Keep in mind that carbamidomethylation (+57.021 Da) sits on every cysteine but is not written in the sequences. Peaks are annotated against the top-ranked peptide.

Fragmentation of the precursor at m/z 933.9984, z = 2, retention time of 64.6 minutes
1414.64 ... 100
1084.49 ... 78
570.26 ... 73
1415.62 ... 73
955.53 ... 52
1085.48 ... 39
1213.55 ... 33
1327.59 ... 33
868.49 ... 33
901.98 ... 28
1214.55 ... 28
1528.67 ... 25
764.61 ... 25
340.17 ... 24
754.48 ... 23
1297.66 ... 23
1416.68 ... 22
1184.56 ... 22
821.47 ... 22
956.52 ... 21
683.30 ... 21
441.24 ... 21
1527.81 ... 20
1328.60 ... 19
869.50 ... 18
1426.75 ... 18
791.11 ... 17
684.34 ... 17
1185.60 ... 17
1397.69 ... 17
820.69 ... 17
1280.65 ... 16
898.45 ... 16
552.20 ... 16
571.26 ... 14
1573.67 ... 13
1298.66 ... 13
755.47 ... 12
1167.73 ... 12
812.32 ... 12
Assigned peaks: y3 = 441.24 | y4 = 570.26 | y5 = 683.30 | y6 = 754.48 | y7 = 868.49 | y8 = 955.53 | y9 = 1084.49 | y10 = 1213.55 | y11 = 1327.59 | y12 = 1414.64 | y13 = 1527.81 | y13(2+) = 764.61 | b3 = 340.17 | b11 = 1184.56 | b12 = 1297.66 | b13 = 1426.75 | b14 = 1573.67 | y4-18 = 552.20 | y12-17 = 1397.69 | b12-17 = 1280.65 | y4 isotope = 571.26 | y7 isotope = 869.50 | y8 isotope = 956.52 | y9 isotope = 1085.48 | b11 isotope = 1185.60 | y10 isotope = 1214.55 | b12 isotope = 1298.66 | y11 isotope = 1328.60 | y12 isotope = 1415.62
Putative peptide: ILLISNEESNAIEFFK
Estimated confidence: near certain
Runners-up: none
Modified residues: none | Precursor error: +2.6 ppm | Protein's organism: Saccharomyces cerevisiae

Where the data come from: The sample material stems from Saccharomyces cerevisiae. The sample: material: cells; treatment: DSSO crosslinking 2.5 mM; extract: GFP-Trap pull-down. Cleaved with trypsin. Acquisition details: instrument LTQ Orbitrap Velos, fragmentation CID. Fragment tolerance: 0.5 m/z.